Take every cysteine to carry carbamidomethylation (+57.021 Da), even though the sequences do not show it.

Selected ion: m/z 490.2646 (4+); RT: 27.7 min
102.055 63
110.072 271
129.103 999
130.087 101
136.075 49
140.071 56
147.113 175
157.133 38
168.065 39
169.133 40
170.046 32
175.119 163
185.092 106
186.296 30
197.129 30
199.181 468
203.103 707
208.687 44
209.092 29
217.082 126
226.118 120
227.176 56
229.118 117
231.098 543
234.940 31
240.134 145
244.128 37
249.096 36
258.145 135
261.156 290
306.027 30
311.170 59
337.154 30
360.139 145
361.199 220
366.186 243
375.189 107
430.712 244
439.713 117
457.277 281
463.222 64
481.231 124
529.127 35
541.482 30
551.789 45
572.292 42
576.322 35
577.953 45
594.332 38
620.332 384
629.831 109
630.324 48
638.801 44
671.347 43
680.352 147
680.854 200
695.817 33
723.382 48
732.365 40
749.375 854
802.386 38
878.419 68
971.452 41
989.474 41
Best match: IIDEKTGVIEHEHPVNK [almost certain, 99%]
PTMs: none
Calculated monoisotopic mass: 1957.0269 Da
Explained intensity: 42%
Backbone bonds with an ion: 10 of 16
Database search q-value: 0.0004
Species: Homo sapiens
Stretches of unproven order: D3-K5, G7-V8, E10-H11, P14-V15
Assigned peaks:
102.055 63 immonium E
110.072 271 immonium H
129.103 999 y1-H2O
130.087 101 y1-NH3
136.075 49 unknown
140.071 56 unknown
147.113 175 y1
157.133 38 unknown
168.065 39 unknown
169.133 40 unknown
170.046 32 unknown
175.119 163 unknown
185.092 106 unknown
186.296 30 unknown
197.129 30 unknown
199.181 468 a2
203.103 707 unknown
208.687 44 unknown
209.092 29 unknown
217.082 126 unknown
226.118 120 unknown
227.176 56 b2
229.118 117 unknown
231.098 543 unknown
234.940 31 unknown
240.134 145 int. TGV-H2O
244.128 37 y2-NH3
249.096 36 unknown
258.145 135 int. TGV
261.156 290 y2
306.027 30 unknown
311.170 59 int. PVN
337.154 30 unknown
360.139 145 unknown
361.199 220 unknown
366.186 243 unknown
375.189 107 unknown
430.712 244 unknown
439.713 117 unknown
457.277 281 y4
463.222 64 unknown
481.231 124 unknown
529.127 35 unknown
541.482 30 unknown
551.789 45 y9^2
572.292 42 unknown
576.322 35 unknown
577.953 45 y15^3
594.332 38 y5
620.332 384 unknown
629.831 109 y11^2
630.324 48 unknown
638.801 44 unknown
671.347 43 y12-H2O^2
680.352 147 y12^2
680.854 200 y12^2 M+1
695.817 33 unknown
723.382 48 y6
732.365 40 unknown
749.375 854 unknown
802.386 38 unknown
878.419 68 unknown
971.452 41 y8-H2O
989.474 41 y8
Probable second peptide in the scan: TEEMKWR (2+), giving 175.119 = y1 | 231.098 = b2 | 360.139 = b3 | 361.199 = y2 | 620.332 = y4 | 749.375 = y5 | 878.419 = y6

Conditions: Species of origin: Homo sapiens. Experimental condition: run type: fraction series; material: kidney cortex biopsy, pooled; fraction: gel slice 17. The enzyme used for digestion was trypsin. Measured on Q Exactive HF.